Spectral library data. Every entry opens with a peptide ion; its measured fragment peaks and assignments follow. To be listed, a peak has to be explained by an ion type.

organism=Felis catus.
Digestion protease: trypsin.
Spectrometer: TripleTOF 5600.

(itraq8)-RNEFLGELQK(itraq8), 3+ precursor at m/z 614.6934
[1391.782,13] [b9],[1263.695,15] [b8],
[1235.712,19] [a8],[1150.618,95] [b7],
[1122.623,45] [a7],[1021.568,62] [b6],
[964.557,30] [b5],[878.536,15] [y5],
[851.471,70] [b4],[834.451,34] [b4-NH3],
[823.473,43] [a4],[704.399,78] [b3],
[692.459,23] [y3],[687.369,59] [b3-NH3],
[676.397,17] [a3],[579.381,39] [y2],
[575.353,14] [b2],[562.359,41] [y2-NH3],
[558.338,17] [b2-NH3],[451.317,100] [y1],
[305.212,16] [intact tag],[300.156,18] [internal LGE]
Posterior probability: 0.99

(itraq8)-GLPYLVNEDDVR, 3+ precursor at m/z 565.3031
[848.511,8] [b5],[846.377,12] [y7],
[747.328,22] [y6],[735.437,36] [b4],
[707.432,11] [a4],[475.315,100] [b2],
[447.323,22] [a2],[389.216,10] [y3],
[362.232,71] [b1],[305.210,14] [intact tag],
[274.186,71] [y2],[257.158,10] [y2-NH3],
[175.118,39] [y1],[158.093,14] [y1-NH3],
[136.074,11] [immonium Y]
Posterior probability: 0.99

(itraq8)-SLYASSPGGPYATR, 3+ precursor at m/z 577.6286
[992.476,10] [y10],[818.424,38] [y8],
[808.438,10] [b5-H2O],[739.436,16] [b4],
[721.366,31] [y7],[668.404,25] [b3],
[664.343,15] [y6],[640.396,19] [a3],
[607.327,18] [y5],[505.326,44] [b2],
[487.316,16] [b2-H2O],[477.339,13] [a2],
[392.240,64] [b1],[364.245,9] [a1],
[304.161,12] [y5^2],[212.102,13] [internal PGG],
[175.117,47] [y1],[158.089,14] [y1-NH3],
[136.075,100] [immonium Y]
Posterior probability: 0.99